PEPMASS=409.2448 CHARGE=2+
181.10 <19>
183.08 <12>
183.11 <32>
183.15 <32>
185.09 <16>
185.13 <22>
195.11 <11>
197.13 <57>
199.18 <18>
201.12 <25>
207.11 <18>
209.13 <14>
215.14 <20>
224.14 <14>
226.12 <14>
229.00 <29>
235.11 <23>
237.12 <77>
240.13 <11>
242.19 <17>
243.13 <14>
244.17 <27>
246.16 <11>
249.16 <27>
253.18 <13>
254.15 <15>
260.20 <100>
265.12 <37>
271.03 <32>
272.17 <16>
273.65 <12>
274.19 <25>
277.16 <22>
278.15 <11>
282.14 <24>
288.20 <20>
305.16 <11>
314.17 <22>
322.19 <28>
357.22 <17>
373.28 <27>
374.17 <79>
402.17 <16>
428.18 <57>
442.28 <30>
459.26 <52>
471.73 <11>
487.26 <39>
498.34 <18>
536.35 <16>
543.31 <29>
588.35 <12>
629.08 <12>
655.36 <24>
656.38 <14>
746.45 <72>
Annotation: y(2)+ +LK = 260.20; y(3)+ +I = 373.28; y(4)+ +Y = 536.35; y(6)+ +E[Dehydrated]V = 746.45; b(2)+ +AE[Dehydrated] = 183.08; b(3)+ +V = 282.14; y(2)-H2O+ = 242.19; a(3)+ = 254.15
Ranked matches:
1. AE[Dehydrated]VYILK (90%)
Mods: dehydration on E2
Precursor error: +0.6 ppm
Taxon: Chlorobaculum tepidum
Order not shown by the fragments: L6-K7

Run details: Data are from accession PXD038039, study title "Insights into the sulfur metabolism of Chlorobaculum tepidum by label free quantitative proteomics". The sample derives from Chlorobaculum tepidum TLS. Recorded for this sample: material: whole cell lysate; time: 40 hours post incubation. Digested with trypsin. Precursors were fragmented using HCD.